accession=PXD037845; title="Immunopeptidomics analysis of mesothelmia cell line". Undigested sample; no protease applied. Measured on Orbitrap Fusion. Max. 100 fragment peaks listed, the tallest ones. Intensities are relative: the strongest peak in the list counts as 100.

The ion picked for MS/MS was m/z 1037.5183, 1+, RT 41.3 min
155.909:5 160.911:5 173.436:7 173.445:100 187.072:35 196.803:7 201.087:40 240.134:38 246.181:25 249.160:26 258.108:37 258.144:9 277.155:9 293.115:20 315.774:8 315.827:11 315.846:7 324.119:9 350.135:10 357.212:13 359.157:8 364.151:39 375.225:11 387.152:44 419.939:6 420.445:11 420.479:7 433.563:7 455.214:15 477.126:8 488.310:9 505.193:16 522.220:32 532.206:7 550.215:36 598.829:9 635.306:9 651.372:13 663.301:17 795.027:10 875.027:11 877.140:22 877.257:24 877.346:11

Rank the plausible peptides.
GEAEYIEKV, confident, 99%

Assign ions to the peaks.
187.072	b2
246.181	y2
258.108	b3
357.212	y3-18
359.157	a4
364.151	internal-AEY
375.225	y3
387.152	b4
488.310	y4
522.220	a5
532.206	b5-18
550.215	b5
635.306	a6
651.372	y5
663.301	b6

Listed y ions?
y2, y3, y4 and y5.

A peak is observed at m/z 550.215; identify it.
m/z 550.215 is due to b5, that is, the first 5 residues (GEAEY), charge 1+.

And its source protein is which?
Laminin subunit beta-1 (LAMB1, P07942), residues 1667 to 1675.